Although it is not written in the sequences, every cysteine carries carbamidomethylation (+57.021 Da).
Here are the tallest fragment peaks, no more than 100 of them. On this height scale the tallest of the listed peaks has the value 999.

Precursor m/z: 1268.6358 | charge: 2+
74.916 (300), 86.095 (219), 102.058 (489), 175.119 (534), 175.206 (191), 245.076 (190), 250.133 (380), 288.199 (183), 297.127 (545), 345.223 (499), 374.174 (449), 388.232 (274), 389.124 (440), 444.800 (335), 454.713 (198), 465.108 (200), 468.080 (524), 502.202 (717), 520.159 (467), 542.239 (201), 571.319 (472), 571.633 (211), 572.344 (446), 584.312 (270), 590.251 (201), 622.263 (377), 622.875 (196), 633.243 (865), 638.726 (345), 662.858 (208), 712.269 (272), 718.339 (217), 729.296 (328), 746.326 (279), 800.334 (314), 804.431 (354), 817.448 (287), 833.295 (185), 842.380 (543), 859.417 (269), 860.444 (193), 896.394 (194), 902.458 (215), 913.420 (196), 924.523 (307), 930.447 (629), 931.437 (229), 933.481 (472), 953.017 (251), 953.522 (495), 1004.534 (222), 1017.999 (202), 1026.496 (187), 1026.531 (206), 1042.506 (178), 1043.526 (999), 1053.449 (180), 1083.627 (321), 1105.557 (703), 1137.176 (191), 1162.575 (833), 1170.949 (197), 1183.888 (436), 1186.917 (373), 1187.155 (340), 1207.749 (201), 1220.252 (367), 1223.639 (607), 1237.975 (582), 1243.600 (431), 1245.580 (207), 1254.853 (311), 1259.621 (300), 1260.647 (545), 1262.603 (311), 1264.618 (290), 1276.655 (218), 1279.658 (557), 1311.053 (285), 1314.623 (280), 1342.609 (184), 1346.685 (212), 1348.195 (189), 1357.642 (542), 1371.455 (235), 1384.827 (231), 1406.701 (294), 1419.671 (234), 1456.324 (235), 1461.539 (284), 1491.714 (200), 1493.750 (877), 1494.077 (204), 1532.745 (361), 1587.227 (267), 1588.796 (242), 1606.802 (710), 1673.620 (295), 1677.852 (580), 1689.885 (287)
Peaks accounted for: 86.095 imm L/I | 175.119 y1 | 288.199 y2 | 345.223 y3 | 502.202 b4 | 520.159 CNNM internal | 572.344 y5 | 633.243 b5 | 729.296 b6-NH3 | 746.326 b6 | 804.431 y7 | 842.380 b7-NH3 | 859.417 b7 | 913.420 b8-NH3 | 930.447 b8 | 933.481 y8 | 1026.496 b9-NH3 | 1043.526 b9 | 1105.557 y10 | 1162.575 y11 | 1243.600 b11-H2O | 1259.621 p-H2O 2+ | 1357.642 b12-NH3 | 1406.701 y13 | 1493.750 y14 | 1532.745 b14 | 1588.796 y15-H2O | 1606.802 y15 | 1677.852 y16
Leading candidate: ICNNMLLAISMIGTAETMNLGIR
Assignment confidence: confident, 99%
Modified residues: only the fixed ones
Theoretical neutral mass: 2535.2681 Da
Cleavages seen: 16 of 22
Precursor neutral mass: 2535.257 Da
Residues whose order the peaks leave open: I1-N4, M11-I12, T17-M18, N19-L20

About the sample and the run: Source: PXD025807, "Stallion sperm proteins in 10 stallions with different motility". Sample organism: Equus caballus. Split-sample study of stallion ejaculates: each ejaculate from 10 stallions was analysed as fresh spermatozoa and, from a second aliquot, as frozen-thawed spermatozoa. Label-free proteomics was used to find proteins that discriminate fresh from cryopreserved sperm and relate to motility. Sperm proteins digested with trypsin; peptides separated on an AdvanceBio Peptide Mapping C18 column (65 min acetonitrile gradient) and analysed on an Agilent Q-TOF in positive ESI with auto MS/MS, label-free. The sample: material: spermatozoa; method: reversed-phase UHPLC, positive ESI, Q-TOF, auto MS/MS, label-free. Protease for the digest: trypsin. Fragmentation by CID.